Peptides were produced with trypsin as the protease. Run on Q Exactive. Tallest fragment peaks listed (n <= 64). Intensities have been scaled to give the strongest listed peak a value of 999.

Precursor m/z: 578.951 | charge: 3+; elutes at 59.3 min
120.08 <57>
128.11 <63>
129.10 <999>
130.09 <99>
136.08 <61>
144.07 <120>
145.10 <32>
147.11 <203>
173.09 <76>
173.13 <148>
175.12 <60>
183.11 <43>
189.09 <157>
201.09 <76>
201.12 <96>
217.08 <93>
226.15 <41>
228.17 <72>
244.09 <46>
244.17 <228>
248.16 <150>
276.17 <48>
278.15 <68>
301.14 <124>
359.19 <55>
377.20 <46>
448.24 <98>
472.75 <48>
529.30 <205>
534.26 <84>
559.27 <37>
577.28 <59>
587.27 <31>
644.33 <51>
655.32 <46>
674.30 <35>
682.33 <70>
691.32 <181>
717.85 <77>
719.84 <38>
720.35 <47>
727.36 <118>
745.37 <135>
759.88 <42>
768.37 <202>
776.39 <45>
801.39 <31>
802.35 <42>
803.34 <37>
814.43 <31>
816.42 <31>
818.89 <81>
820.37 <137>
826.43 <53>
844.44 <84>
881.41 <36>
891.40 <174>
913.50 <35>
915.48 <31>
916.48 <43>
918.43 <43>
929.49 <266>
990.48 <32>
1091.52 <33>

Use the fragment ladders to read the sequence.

For precursor m/z 578.951 and charge 3+: neutral mass 1733.831 Da.

y ladder, read from the C-terminal end, beginning with water plus a proton (19.018):
y1 147.11: +128.09 = K
y2 248.16: +101.05 = T
y3 377.20: +129.04 = E
y4 448.24: +71.04 = A
y5 577.28: +129.04 = E
y6 691.32: +114.04 = N
y7 820.37: +129.05 = E
y8 891.40: +71.03 = A
y9 990.48: +99.08 = V
y10 1091.52: +101.04 = T
Intact peptide (MH+) less the final y ion: 643.32 = an unresolved gap

b series, read from the N-terminus, starting from a proton (1.007):
b2 217.08: +216.07 = a gap that fits D + T, or E + S (order open)
b(n) 644.33: +427.25 = an unresolved gap
b(n) 745.37: +101.04 = T
b(n) 844.44: +99.07 = V
b(n) 915.48: +71.04 = A

Together the steps give [216.07 Da][427.25 Da]TVAENEAETK, with each open stretch written as its mass.

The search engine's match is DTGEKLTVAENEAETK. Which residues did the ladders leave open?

DT accounts for the 216.07 gap (calc. 216.075).
GEKL accounts for the 427.25 gap (calc. 427.243).
Its calculated mass is 1733.832 Da, and the precursor gives 1733.831.

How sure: 99%
Ion assignments: y1-H2O 129.10 | y1-NH3 130.09 | y1 147.11 | a2 189.09 | b2 217.08 | y2 248.16 | y3-H2O 359.19 | y3 377.20 | y4 448.24 | y5-H2O 559.27 | y5 577.28 | b6 644.33 | y6-NH3 674.30 | y6 691.32 | b7-H2O 727.36 | b7 745.37 | y14(2+) 759.88 | y7-H2O 802.35 | y7-NH3 803.34 | y7 820.37 | b8-H2O 826.43 | b8 844.44 | y8 891.40 | b9 915.48 | y9 990.48 | y10 1091.52